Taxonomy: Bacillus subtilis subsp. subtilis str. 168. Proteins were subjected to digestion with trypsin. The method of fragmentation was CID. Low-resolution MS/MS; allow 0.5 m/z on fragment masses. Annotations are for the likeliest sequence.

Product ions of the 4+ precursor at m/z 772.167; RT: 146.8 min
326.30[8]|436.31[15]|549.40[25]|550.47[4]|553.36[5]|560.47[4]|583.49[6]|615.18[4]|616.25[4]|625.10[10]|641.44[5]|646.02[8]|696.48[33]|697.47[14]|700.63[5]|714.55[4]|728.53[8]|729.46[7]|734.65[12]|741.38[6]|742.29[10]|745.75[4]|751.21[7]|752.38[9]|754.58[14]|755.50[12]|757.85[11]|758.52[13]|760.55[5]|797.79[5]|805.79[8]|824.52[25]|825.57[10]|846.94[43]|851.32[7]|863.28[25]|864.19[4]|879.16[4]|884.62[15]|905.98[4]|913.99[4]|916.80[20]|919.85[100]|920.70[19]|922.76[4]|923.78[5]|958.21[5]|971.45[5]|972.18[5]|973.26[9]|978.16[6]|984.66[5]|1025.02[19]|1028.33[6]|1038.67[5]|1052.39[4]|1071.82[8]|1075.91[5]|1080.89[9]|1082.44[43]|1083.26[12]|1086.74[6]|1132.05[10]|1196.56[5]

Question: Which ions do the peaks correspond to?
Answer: 436.31 (y(3)), 549.40 (y(4)), 696.48 (y(5)), 824.52 (y(6)), 1038.67 (y(8)), 625.10 (y(10)²⁺), 714.55 (b(6)), 741.38 (b(13)²⁺), 805.79 (b(15)²⁺), 863.28 (b(16)²⁺), 919.85 (b(17)²⁺), 646.02 (b(18)³⁺), 1025.02 (b(19)²⁺), 1082.44 (b(20)²⁺), 1132.05 (b(21)²⁺), 846.94 (b(23)³⁺), 550.47 (y(4) M+1), 697.47 (y(5) M+1), 825.57 (y(6) M+1)

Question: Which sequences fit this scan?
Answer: NKDDLQQIISAVRGADLPIDVQFINFR
Posterior probability: 0.99

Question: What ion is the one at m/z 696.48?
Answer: m/z 696.48 = y(5); the last 5 residues (FINFR), charge 1+.

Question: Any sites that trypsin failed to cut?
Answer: 2 left uncut: after K2 and R13.